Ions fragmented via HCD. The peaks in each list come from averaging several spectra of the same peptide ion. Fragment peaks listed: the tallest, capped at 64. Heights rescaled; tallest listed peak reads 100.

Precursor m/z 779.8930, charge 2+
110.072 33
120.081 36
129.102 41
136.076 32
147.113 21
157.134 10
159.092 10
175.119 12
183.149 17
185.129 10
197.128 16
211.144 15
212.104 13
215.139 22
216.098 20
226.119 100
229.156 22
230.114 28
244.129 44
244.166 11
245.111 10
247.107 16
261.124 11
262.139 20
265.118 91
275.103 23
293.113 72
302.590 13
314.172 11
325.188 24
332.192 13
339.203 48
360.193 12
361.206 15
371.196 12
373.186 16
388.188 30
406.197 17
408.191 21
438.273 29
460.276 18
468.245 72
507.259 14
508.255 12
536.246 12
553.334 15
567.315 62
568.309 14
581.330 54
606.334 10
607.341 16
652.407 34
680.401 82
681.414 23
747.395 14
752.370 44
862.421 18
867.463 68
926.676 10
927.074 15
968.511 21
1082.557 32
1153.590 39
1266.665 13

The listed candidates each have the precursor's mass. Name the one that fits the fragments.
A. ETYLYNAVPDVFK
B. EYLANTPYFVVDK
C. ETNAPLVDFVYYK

Option B.

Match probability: 0.99
Explained peaks: 265.118 is a2; 293.113 is b2; 867.463 is y7; 244.129 is y2-H2O; 129.102 is y1-H2O; 1153.590 is y10; 120.081 is immonium F; 1082.557 is y9; 136.076 is immonium Y; 388.188 is b3-H2O; 275.103 is b2-H2O; 408.191 is int PYF; 968.511 is y8; 147.113 is y1; 262.139 is y2; 460.276 is y4; 406.197 is b3; 607.341 is y5; 361.206 is y3; 507.259 is int PYFV; 1266.665 is y11; 314.172 is int VVD; 606.334 is int PYFVV; 245.111 is y2-NH3